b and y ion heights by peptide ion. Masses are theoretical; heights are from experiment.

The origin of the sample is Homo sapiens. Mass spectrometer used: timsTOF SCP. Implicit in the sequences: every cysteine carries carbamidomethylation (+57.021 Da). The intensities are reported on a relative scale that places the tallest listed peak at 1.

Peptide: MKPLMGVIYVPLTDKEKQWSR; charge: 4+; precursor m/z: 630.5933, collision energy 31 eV
```text
470.28: 0.73 = b4
589.30: 0.34 = y9++
645.84: 0.53 = y10++
658.34: 0.23 = b6
694.37: 1.00 = y11++
704.38: 0.32 = y5
743.90: 0.48 = y12++
757.41: 0.73 = b7
825.44: 0.53 = y13++
833.43: 0.33 = y6
870.49: 0.18 = b8
931.51: 0.15 = y15++
961.52: 0.26 = y7
1033.56: 0.43 = b9
```

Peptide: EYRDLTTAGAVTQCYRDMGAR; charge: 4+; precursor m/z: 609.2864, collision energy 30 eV
```text
434.22: 0.33 = y4
434.71: 0.38 = y7++
449.21: 0.49 = b3
504.24: 0.39 = b9++
549.24: 0.38 = y5
564.24: 0.28 = b4
578.75: 0.32 = y9++
629.28: 0.27 = y10++
677.33: 0.06 = b5
678.81: 0.18 = y11++
714.33: 0.61 = y12++
742.84: 1.00 = y13++
778.36: 0.25 = y14++
778.37: 0.33 = b6
879.41: 0.21 = y16++
879.42: 0.32 = b7
950.46: 0.13 = b8
1078.52: 0.08 = b10
```

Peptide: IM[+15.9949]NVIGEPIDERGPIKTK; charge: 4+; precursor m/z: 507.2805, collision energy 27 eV
```text
248.16: 0.36 = y2
261.13: 0.46 = b2
375.17: 0.37 = b3
376.26: 0.44 = y3
400.26: 0.56 = y7++
464.78: 0.66 = y8++
474.24: 0.64 = b4
522.30: 0.57 = y9++
578.84: 0.51 = y10++
587.32: 0.36 = b5
627.36: 1.00 = y11++
644.34: 0.28 = b6
720.40: 0.69 = y13++
720.86: 0.54 = b13++
776.94: 0.35 = y14++
799.51: 0.06 = y7
```

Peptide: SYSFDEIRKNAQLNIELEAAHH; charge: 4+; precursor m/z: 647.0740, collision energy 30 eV
```text
251.10: 0.64 = b2
282.63: 0.24 = y5++
293.14: 0.21 = y2
338.13: 0.27 = b3
339.17: 0.27 = y6++
364.17: 0.24 = y3
403.69: 0.24 = y7++
435.21: 0.34 = y4
460.24: 0.29 = y8++
517.26: 0.12 = y9++
563.78: 0.17 = b9++
564.25: 1.00 = y5
600.23: 0.10 = b5
620.80: 0.30 = b10++
637.83: 0.28 = y11++
677.34: 0.57 = y6
720.35: 0.34 = b12++
729.27: 0.20 = b6
776.89: 0.53 = b13++
806.38: 0.27 = y7
833.91: 0.31 = b14++
890.45: 0.57 = b15++
919.46: 0.17 = y8
954.98: 0.23 = b16++
998.46: 0.12 = b8
1051.04: 0.23 = y18++
1076.04: 0.12 = b18++
1146.59: 0.26 = y10
```

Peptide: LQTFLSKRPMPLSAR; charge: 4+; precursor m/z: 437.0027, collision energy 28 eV
```text
333.19: 0.21 = y3
464.26: 1.00 = y8++
487.79: 0.73 = b8++
528.31: 1.00 = y9++
543.32: 0.31 = y5
571.83: 0.50 = y10++
628.37: 0.95 = y11++
771.42: 0.13 = y7
```

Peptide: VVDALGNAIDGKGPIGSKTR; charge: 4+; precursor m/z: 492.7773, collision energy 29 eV
```text
274.66: 0.24 = y5++
276.17: 0.39 = y2
314.17: 0.22 = b3
379.73: 0.38 = y7++
385.21: 0.33 = b4
404.26: 0.22 = y3
408.24: 0.46 = y8++
472.29: 0.61 = y9++
491.29: 0.24 = y4
500.80: 0.45 = y10++
548.32: 1.00 = y5
558.31: 0.69 = y11++
614.85: 0.26 = y12++
650.37: 0.28 = y13++
661.40: 0.28 = y6
707.39: 0.45 = y14++
735.90: 0.32 = y15++
739.40: 0.26 = b16++
740.39: 0.49 = b8
758.45: 0.35 = y7
792.45: 0.36 = y16++
815.47: 0.22 = y8
1000.59: 0.38 = y10
1115.62: 0.19 = y11
```

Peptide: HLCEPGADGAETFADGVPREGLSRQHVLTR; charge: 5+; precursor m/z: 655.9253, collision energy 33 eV
```text
251.15: 0.11 = b2
389.25: 0.25 = y3
411.18: 0.44 = b3
469.20: 0.32 = b9++
488.32: 0.20 = y4
504.71: 0.21 = b10++
540.22: 1.00 = b4
555.33: 0.24 = y9++
583.84: 0.31 = y10++
625.38: 0.44 = y5
637.28: 0.10 = b5
694.30: 0.44 = b6
753.44: 0.19 = y6
765.33: 0.10 = b7
774.94: 0.25 = y13++
880.36: 0.19 = b8
937.38: 0.10 = b9
1008.42: 0.17 = b10
1238.51: 0.19 = b12
```

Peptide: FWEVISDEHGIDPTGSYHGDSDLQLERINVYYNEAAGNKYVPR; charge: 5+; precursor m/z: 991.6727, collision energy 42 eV
```text
272.17: 0.69 = y2
334.15: 0.87 = b2
417.24: 0.33 = y7++
463.20: 0.98 = b3
534.30: 0.31 = y4
562.27: 0.62 = b4
675.35: 0.30 = b5
762.38: 0.55 = b6
776.44: 0.37 = y6
833.46: 0.26 = y7
877.41: 1.00 = b7
904.50: 0.94 = y8
1279.56: 0.37 = b23++
```

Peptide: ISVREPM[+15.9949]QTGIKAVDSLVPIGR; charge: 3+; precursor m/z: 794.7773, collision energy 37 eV
```text
442.28: 1.00 = y4
479.24: 0.83 = b8++
541.35: 0.64 = y5
558.28: 0.86 = b10++
577.85: 0.57 = y11++
585.34: 0.65 = b5
614.82: 1.00 = b11++
654.43: 0.47 = y6
662.90: 0.84 = y13++
713.42: 0.79 = y14++
714.39: 1.00 = b13++
741.46: 0.72 = y7
763.92: 0.23 = b14++
821.44: 0.79 = b15++
856.49: 0.80 = y8
899.50: 0.26 = y17++
921.49: 0.42 = b17++
955.56: 0.53 = y9
957.48: 0.51 = b8
1026.59: 0.68 = y10
1154.69: 0.45 = y11
1228.64: 0.46 = b11
```

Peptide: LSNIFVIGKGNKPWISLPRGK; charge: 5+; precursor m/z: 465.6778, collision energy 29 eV
```text
360.24: 0.64 = y3
457.29: 0.25 = y4
478.79: 0.46 = y8++
527.31: 0.92 = y9++
657.40: 0.46 = y6
676.89: 1.00 = y12++
770.49: 0.40 = y7
825.99: 0.60 = y15++
956.57: 0.57 = y8
1053.62: 0.26 = y9
```

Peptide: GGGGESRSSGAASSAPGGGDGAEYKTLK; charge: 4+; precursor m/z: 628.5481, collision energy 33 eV
```text
361.24: 0.52 = y3
388.17: 0.55 = b9++
416.68: 0.72 = b10++
452.20: 0.46 = b11++
455.26: 0.33 = y8++
487.72: 0.54 = b12++
489.34: 0.23 = y4
512.77: 0.54 = y9++
531.23: 0.48 = b13++
569.79: 0.76 = y11++
598.30: 0.31 = y12++
601.27: 1.00 = b7
646.83: 0.89 = y13++
652.40: 0.37 = y5
688.30: 0.55 = b8
725.86: 0.44 = y15++
769.38: 0.51 = y16++
775.33: 0.33 = b9
781.45: 0.37 = y6
832.35: 0.40 = b10
865.87: 0.28 = b22++
903.39: 0.46 = b11
909.50: 0.22 = y8
974.43: 0.46 = b12
1170.56: 0.54 = y25++
1195.60: 0.17 = y12
1219.53: 0.31 = b15
```

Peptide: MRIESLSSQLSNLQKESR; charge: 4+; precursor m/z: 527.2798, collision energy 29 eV
```text
262.15: 0.34 = y2
265.64: 0.09 = b4++
288.15: 0.20 = b2
309.16: 0.04 = b5++
324.18: 0.08 = y5++
365.70: 0.03 = b6++
380.72: 0.11 = y6++
391.19: 0.25 = y3
401.23: 0.20 = b3
409.22: 0.13 = b7++
437.74: 0.07 = y7++
452.73: 0.06 = b8++
481.26: 0.62 = y8++
519.29: 0.58 = y4
530.28: 0.47 = b4
537.80: 0.67 = y9++
573.30: 0.06 = b10++
601.83: 0.23 = y10++
616.82: 0.06 = b11++
617.31: 1.00 = b5
645.34: 0.20 = y11++
647.35: 0.47 = y5
688.86: 0.15 = y12++
730.38: 0.10 = b13++
730.39: 0.48 = b6
745.40: 0.06 = y13++
760.43: 0.13 = y6
788.92: 0.06 = y14++
794.41: 0.06 = b14++
817.42: 0.10 = b7
858.46: 0.04 = b15++
874.47: 0.26 = y7
904.46: 0.05 = b8
961.51: 0.34 = y8
966.50: 0.04 = b17++
1032.51: 0.08 = b9
1074.59: 0.12 = y9
```

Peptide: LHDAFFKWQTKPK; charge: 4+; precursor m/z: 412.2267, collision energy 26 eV
```text
244.17: 0.40 = y2
251.15: 0.52 = b2
366.18: 0.48 = b3
366.18: 1.00 = b6++
372.26: 0.19 = y3
437.21: 0.37 = b4
473.31: 0.49 = y4
531.81: 0.34 = y8++
584.28: 0.41 = b5
601.37: 0.67 = y5
731.35: 0.07 = b6
750.39: 0.23 = b12++
787.45: 0.35 = y6
```

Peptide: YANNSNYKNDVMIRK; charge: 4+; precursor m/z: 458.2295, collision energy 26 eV
```text
274.17: 0.11 = y4++
303.21: 0.38 = y2
323.71: 0.32 = y5++
349.15: 0.08 = b3
416.30: 1.00 = y3
438.24: 0.65 = y7++
502.29: 0.75 = y8++
547.34: 0.58 = y4
550.23: 0.26 = b5
583.82: 0.44 = y9++
640.84: 0.33 = y10++
646.41: 0.50 = y5
664.27: 0.28 = b6
684.36: 0.75 = y11++
741.38: 0.30 = y12++
761.43: 0.18 = y6
764.35: 0.31 = b13++
798.40: 0.39 = y13++
875.48: 0.18 = y7
```